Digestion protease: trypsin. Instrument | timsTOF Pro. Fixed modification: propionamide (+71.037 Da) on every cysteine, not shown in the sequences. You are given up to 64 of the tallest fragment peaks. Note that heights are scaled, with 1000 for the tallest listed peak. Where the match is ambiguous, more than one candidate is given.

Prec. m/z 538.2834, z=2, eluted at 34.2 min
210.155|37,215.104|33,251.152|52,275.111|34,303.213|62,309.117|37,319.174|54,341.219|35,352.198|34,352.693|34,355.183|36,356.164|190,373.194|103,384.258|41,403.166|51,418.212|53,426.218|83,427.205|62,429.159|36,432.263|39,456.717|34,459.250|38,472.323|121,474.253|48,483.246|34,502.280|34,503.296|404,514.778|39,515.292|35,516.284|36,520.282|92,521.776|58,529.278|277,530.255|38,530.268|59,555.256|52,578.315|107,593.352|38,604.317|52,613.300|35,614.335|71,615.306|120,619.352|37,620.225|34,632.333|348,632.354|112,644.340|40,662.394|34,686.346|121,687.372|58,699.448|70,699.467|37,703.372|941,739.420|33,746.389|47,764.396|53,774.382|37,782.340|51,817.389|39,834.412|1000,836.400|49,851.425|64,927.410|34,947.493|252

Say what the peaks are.
303.21 y2, 432.26 y3, 503.30 y4, 632.33 y5, 703.37 y6, 834.41 y7, 947.49 y8, 474.25 y8²⁺, 373.19 b3, 614.34 y5-H2O, 615.31 y5-NH3, 686.35 y6-NH3, 817.39 y7-NH3, 355.18 b3-H2O, 356.16 b3-NH3, 426.22 b4-H2O, 427.21 b4-NH3, 555.26 b5-H2O, 529.28 p-H2O²⁺, 403.17 int(MAEA)

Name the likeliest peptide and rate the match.
QLMAEAEKR
Conf.: 0.99

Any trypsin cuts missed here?
Missed after K8; count 1.